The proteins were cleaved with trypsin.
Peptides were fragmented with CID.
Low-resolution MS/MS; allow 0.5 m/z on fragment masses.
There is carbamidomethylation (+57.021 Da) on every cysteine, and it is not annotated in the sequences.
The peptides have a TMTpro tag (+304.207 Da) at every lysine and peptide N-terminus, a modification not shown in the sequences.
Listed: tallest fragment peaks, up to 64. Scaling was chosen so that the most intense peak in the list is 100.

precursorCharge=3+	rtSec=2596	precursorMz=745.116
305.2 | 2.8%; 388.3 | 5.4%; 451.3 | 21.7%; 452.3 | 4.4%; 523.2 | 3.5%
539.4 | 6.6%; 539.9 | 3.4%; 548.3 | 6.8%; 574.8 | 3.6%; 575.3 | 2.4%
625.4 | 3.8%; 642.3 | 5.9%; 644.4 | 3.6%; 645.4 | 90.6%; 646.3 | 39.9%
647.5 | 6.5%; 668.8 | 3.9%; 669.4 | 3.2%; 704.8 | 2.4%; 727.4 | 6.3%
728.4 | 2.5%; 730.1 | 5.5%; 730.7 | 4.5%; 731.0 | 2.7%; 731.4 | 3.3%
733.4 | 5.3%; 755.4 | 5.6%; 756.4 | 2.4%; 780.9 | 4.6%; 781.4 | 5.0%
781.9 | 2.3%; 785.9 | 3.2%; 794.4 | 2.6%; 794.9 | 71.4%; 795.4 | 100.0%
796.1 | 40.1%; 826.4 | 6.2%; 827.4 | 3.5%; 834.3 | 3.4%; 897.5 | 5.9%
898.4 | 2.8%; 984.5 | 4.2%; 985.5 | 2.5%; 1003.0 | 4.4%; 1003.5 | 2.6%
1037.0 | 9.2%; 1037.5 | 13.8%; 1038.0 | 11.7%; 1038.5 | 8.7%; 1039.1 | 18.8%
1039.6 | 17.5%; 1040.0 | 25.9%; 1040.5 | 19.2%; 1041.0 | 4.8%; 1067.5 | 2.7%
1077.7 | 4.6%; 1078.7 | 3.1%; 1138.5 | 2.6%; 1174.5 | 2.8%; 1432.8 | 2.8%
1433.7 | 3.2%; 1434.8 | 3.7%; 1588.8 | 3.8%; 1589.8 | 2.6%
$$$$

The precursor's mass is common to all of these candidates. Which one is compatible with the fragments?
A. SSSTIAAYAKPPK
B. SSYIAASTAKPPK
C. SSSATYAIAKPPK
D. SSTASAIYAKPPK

B, which is SSYIAASTAKPPK. For the b and y ions, the match counts are 11 for A, 17 for B, 9 for C and 9 for D.

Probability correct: 99%
Ion assignments:
mz,ion
451.3,y1
452.3,y1 isotope
539.4,y4++
548.3,y2
574.8,y5++
625.4,y6++
642.3,b3
645.4,y3
646.3,y3 isotope
668.8,y7++
727.4,a4
755.4,b4
756.4,b4 isotope
785.9,b10-H2O++
795.4,b10++
826.4,b5
827.4,b5 isotope
897.5,b6
898.4,b6 isotope
984.5,b7
985.5,b7 isotope
1067.5,b8-H2O
1077.7,y4
1078.7,y4 isotope
1588.8,b10
1589.8,b10 isotope